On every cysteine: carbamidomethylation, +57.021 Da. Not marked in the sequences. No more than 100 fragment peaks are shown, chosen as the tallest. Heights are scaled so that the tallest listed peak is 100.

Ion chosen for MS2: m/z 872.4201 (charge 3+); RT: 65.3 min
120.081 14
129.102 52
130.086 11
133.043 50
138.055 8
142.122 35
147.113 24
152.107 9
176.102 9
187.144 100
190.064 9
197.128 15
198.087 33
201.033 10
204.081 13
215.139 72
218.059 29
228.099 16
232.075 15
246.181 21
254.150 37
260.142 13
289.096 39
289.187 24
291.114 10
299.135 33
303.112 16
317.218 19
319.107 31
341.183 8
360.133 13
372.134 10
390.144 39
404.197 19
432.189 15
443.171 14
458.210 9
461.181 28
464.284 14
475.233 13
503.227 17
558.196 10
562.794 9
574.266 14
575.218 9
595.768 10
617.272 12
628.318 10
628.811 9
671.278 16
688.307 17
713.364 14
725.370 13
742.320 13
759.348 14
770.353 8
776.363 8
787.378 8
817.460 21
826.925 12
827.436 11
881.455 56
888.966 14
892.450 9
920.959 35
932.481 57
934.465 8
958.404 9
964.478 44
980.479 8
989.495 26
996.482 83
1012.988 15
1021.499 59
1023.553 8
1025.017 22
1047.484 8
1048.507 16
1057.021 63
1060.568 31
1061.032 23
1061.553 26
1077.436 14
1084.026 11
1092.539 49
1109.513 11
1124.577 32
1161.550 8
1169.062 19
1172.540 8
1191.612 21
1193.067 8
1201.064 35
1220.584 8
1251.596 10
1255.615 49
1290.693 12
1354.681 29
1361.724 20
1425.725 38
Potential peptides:
1) ITGCAANSGMNIAVMKN[+0.9840]GVNM[+15.9949]FAVK (confident)
Theoretical neutral mass: 2614.2376 Da | Precursor mass error: +0.3 ppm | Backbone bonds with an ion: 22 of 24 | Protein match: C1q domain-containing protein (LOC127368403, A0A8C4E9R9) | Species: Dicentrarchus labrax | Neutral mass: 2614.238 Da | Residues whose order the peaks leave open: G18-V19, N20-M21
Fragment matches: 120.081 imm(F) | 129.102 y1-H2O | 130.086 y1-NH3 | 133.043 imm(C(cam)) | 147.113 y1 | 187.144 a2 | 190.064 internal GC-CO | 197.128 b2-H2O | 204.081 internal CA-CO | 215.139 b2 | 218.059 internal GC | 232.075 internal CA | 246.181 y2 | 254.150 b3-H2O | 260.142 internal MK | 289.096 internal GCA | 303.112 internal CAA | 317.218 y3 | 319.107 internal TGC | 360.133 internal GCAA | 390.144 internal TGCA | 404.197 a4 | 432.189 b4 | 464.284 y4 | 475.233 a5 | 503.227 b5 | 562.794 y10²⁺ | 574.266 b6 | 628.318 y11²⁺ | 671.278 b7-NH3 | 688.307 b7 | 713.364 y13²⁺ | 725.370 y6 | 817.460 y8-CH4SO | 826.925 y15²⁺ | 881.455 y8 | 888.966 y17-CH4SO²⁺ | 892.450 y16²⁺ | 920.959 y17²⁺ | 932.481 y9-CH4SO | 964.478 y18²⁺ | 989.495 y19-CH4SO²⁺ | 996.482 y9 | 1012.988 y19-NH3²⁺ | 1021.499 y19²⁺ | 1025.017 y20-CH4SO²⁺ | 1048.507 y20-NH3²⁺ | 1057.021 y20²⁺ | 1077.436 b11 | 1084.026 y21-NH3²⁺ | 1092.539 y21²⁺ | 1124.577 y10 | 1169.062 y23-CH4SO²⁺ | 1172.540 y22²⁺ | 1191.612 y11-CH4SO | 1201.064 y23²⁺ | 1251.596 y24²⁺ | 1255.615 y11 | 1290.693 y12-CH4SO | 1354.681 y12 | 1361.724 y13-CH4SO | 1425.725 y13

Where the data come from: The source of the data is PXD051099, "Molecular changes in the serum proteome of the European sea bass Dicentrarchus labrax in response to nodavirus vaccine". This sample is of Dicentrarchus labrax origin. Sample details: material: blood serum. Digestion of the proteins employed trypsin. Instrument | Orbitrap Exploris 480.